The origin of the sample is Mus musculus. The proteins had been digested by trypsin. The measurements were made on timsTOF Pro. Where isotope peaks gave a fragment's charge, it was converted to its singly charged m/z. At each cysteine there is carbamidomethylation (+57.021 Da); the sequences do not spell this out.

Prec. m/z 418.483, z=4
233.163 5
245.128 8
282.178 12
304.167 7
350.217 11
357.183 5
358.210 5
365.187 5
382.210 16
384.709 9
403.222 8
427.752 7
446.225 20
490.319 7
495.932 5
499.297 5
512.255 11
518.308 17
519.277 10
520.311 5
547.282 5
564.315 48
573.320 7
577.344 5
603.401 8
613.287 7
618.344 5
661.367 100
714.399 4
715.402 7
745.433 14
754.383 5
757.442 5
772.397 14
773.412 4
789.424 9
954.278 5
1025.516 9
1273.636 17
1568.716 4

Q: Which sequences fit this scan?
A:
1. PAIVHINHQPFLER (confidence 0.99)

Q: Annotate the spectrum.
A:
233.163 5 ?
245.128 8 int PF
282.178 12 b3+
304.167 7 ?
350.217 11 int IVH
357.183 5 ?
358.210 5 int PFL
365.187 5 ?
382.210 16 ?
384.709 9 ?
403.222 8 ?
427.752 7 ?
446.225 20 ?
490.319 7 ?
495.932 5 ?
499.297 5 ?
512.255 11 y8-NH3++
518.308 17 b5+
519.277 10 ?
520.311 5 ?
547.282 5 y4-NH3+
564.315 48 y4+
573.320 7 ?
577.344 5 ?
603.401 8 ?
613.287 7 ?
618.344 5 ?
661.367 100 y5+
714.399 4 ?
715.402 7 ?
745.433 14 b7+
754.383 5 ?
757.442 5 ?
772.397 14 y6-NH3+
773.412 4 ?
789.424 9 y6+
954.278 5 ?
1025.516 9 ?
1273.636 17 y10-NH3+
1568.716 4 ?

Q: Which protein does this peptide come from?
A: Probable ATP-dependent RNA helicase DDX5 (Ddx5, Q61656), residues 151 to 164 (not unique: other genes encoding it, 1).